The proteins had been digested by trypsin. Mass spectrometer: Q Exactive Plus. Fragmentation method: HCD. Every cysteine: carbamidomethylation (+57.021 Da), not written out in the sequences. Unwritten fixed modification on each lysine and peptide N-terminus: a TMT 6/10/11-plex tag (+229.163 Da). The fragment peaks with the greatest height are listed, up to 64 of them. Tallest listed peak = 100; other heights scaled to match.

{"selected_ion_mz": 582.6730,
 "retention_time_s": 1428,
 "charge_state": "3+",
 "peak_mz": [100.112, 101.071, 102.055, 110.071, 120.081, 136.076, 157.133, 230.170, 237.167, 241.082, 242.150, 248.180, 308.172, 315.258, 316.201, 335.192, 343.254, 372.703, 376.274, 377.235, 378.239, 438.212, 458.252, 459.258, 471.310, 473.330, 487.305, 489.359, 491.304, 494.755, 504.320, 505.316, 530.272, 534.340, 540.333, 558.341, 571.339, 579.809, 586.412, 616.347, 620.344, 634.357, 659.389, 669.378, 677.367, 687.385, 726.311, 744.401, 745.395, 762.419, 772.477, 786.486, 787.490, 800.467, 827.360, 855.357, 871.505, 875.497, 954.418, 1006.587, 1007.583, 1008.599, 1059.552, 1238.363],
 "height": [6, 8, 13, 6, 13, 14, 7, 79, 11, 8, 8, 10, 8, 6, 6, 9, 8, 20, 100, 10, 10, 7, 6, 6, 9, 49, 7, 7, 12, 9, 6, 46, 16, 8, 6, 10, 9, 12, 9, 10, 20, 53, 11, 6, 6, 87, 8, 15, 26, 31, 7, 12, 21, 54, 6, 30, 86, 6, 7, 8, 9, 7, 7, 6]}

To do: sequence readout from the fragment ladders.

For precursor m/z 582.6730 and charge 3+: neutral mass 1744.997 Da.

y series (read from the C-terminus; start 19.018, water plus a proton):
y1 376.274: +357.256 = K(+229.16)
y2 505.316: +129.042 = E
y3 634.357: +129.041 = E
y4 762.419: +128.062 = Q
y5 875.497: +113.078 = L/I
Taking the last y ion from MH+ leaves 870.51 = a gap that this step does not resolve

Take a proton (1.007) as the start and read the b series from the N-terminus:
b1 343.254: +342.247 = L/I with the terminal +229.16
b2 471.310: +128.056 = Q
b3 558.341: +87.031 = S
b4 687.385: +129.044 = E
b5 800.467: +113.082 = L/I
b6 871.505: +71.038 = A

Answer: the peptide is LQSELALQEEK, with calculated mass 1744.998 Da. The masses do not tell L from I, so that choice is not read from the ladders.

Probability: 99%
Labelled peaks: imm. Q at 101.071, imm. E at 102.055, tag ion at 230.170, internal LQ at 242.150, a1 at 315.258, b1 at 343.254, y4-H2O++ at 372.703, y1 at 376.274, b2 at 471.310, y2-H2O at 487.305, y2 at 505.316, b3-H2O at 540.333, b3 at 558.341, y3-H2O at 616.347, y3 at 634.357, a4 at 659.389, b4-H2O at 669.378, b4 at 687.385, y4-H2O at 744.401, y4-NH3 at 745.395, y4 at 762.419, a5 at 772.477, b5 at 800.467, b6 at 871.505, y5 at 875.497